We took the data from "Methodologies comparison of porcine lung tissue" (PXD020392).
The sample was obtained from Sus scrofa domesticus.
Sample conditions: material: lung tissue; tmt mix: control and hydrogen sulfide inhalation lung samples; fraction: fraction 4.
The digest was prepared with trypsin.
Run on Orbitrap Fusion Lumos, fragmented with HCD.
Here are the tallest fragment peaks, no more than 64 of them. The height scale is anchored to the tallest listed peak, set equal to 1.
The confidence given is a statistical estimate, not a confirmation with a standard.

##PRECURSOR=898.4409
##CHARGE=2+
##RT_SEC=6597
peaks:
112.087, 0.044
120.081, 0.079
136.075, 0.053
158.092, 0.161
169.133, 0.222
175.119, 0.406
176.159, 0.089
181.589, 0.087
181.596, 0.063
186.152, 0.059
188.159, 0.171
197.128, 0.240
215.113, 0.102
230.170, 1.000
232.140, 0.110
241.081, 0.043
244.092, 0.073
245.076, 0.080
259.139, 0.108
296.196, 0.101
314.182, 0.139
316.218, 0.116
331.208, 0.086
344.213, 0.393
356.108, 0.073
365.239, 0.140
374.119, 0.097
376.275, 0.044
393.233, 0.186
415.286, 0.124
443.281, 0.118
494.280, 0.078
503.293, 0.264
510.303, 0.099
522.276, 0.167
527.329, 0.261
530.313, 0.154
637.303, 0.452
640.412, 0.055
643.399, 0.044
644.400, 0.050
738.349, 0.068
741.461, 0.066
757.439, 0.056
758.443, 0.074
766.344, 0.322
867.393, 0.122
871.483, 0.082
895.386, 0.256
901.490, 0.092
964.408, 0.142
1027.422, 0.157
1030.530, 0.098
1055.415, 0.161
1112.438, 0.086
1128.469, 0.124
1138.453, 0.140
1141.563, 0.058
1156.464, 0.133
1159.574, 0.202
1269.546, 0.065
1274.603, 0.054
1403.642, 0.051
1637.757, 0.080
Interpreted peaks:
- 175.119: y1 +R
- 232.140: y2 +G
- 331.208: y3 +V
- 527.329: y5 +PV
- 640.412: y6 +L
- 741.461: y7 +T
- 901.490: y8 +C(cam)
- 1030.530: y9 +E
- 1159.574: y10 +E
- 1274.603: y11 +D
- 1403.642: y12 +E
- 393.233: b1 +(tmt)-Y
- 522.276: b2 +E
- 637.303: b3 +D
- 766.344: b4 +E
- 895.386: b5 +E
- 1055.415: b6 +C(cam)
- 1156.464: b7 +T
- 1269.546: b8 +L
- 158.092: y1-NH3
- 215.113: y2-NH3
- 314.182: y3-NH3
- 510.303: y5-NH3
- 1141.563: y10-H2O
- 1138.453: b7-H2O
- 365.239: a1
- 494.280: a2
- 738.349: a4
- 867.393: a5
- 1027.422: a6
- 1128.469: a7
- 169.133: internal PV-CO
- 197.128: internal PV
- 245.076: internal ED
- 296.196: internal PVV
- 356.108: internal EDE-H2O
- 374.119: internal EDE
- 112.087: immonium R-NH3
- 136.075: immonium Y
- 230.170: whole tag
Match: (tmt)-YEDEEC(cam)TLPVVGR
Conf.: very high
Elemental formula: C74[13C]4H123N18[15N]O27S; Calculated monoisotopic mass: 1794.8661 Da; Precursor error: +0.6 ppm; Matched intensity: 72%; Cleavages seen: 11 of 12; Stretches of unproven order: P9-V10